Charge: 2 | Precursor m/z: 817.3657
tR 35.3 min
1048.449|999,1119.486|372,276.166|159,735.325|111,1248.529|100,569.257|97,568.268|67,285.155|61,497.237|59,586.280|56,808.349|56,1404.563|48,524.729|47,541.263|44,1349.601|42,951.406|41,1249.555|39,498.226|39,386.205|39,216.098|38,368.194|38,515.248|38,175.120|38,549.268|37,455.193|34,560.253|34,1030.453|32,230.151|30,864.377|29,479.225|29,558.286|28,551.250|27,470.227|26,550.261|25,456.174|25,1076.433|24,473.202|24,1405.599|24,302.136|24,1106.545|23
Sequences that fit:
#1 LGNTEAPSEGEASDTR	99%
Modified residues: none; Formula: C64H104N20O30; Share of listed intensity explained: 87%; Cleavages seen: 10 of 15; Precursor neutral mass: 1632.717 Da; Order not fixed by the main ion series: L1-N3, G10-E11, A12-D14
What each peak is: 175.12: y1, 216.10: int(NT), 276.17: y2, 285.16: b3, 302.14: int(TEA), 368.19: b4-H2O, 386.21: b4, 497.24: b5-H2O, 498.23: b5-NH3, 515.25: b5, 524.73: y10++, 549.27: y5, 551.25: y11-H2O++, 558.29: a6, 560.25: y11++, 568.27: b6-H2O, 569.26: b6-NH3, 586.28: b6, 735.33: y7, 808.35: parent-H2O++, 864.38: y8, 951.41: y9, 1030.45: y10-H2O, 1048.45: y10, 1119.49: y11, 1248.53: y12, 1349.60: y13

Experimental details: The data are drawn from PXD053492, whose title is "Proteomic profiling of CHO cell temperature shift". Organism(s): Cricetulus griseus. Sample details: strain: CHO-K1 (monoclonal antibody producing); material: cells; medium: SFM-II; treatment: temperature shift to 31 °C. The sample was digested using trypsin. For these measurements the instrument was Orbitrap Eclipse and fragmentation was done by HCD.